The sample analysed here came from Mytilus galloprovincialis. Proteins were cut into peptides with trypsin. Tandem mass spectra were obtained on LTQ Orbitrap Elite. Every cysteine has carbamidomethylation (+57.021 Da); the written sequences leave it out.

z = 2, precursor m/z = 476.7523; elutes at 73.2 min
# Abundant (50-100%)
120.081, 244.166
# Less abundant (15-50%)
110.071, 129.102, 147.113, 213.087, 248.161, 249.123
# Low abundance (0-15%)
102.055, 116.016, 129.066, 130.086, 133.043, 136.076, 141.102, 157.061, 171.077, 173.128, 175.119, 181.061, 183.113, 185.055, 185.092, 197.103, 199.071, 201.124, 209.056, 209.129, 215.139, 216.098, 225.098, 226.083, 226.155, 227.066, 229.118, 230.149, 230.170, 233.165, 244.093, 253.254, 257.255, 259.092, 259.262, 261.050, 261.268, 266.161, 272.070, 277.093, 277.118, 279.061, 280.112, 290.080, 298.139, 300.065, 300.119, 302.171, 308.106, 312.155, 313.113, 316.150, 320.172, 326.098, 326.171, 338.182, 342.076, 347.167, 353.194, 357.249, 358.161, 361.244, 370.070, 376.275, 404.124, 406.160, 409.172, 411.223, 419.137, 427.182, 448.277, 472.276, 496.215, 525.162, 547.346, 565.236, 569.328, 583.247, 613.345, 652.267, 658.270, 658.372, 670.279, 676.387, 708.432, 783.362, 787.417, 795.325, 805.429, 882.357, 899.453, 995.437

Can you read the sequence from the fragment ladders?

The uncharged mass of the precursor at m/z 476.7523 (2+) is 951.490 Da.

y series from the C-terminal end, starting value H2O + H+ (19.018):
y1 147.113: +128.095 = K
y2 248.161: +101.048 = T
y3 361.244: +113.083 = L/I
y4 448.277: +87.033 = S
y5 547.346: +99.069 = V
y6 676.387: +129.041 = E
y7 805.429: +129.042 = E
Gap from the last y ion to MH+: 147.07 = F

b series, N-terminal residue first, counted from a proton (1.007):
b2 277.118: +276.111 = a gap consistent with E + F
b3 406.160: +129.042 = E

The spectrum is assigned to FEEVSITK, calculated mass 951.491 Da. Telling L from I takes more than these masses.

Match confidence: confident
Fragment matches: {"102.055": "imm. E", "120.081": "imm. F", "129.102": "y1-H2O", "130.086": "y1-NH3", "147.113": "y1", "230.149": "y2-H2O", "248.161": "y2", "249.123": "a2", "277.118": "b2", "298.139": "internal EVS-H2O", "302.171": "internal SIT", "316.150": "internal EVS", "358.161": "internal EEV", "361.244": "y3", "406.160": "b3", "448.277": "y4", "547.346": "y5", "658.372": "y6-H2O", "676.387": "y6", "787.417": "y7-H2O", "805.429": "y7"}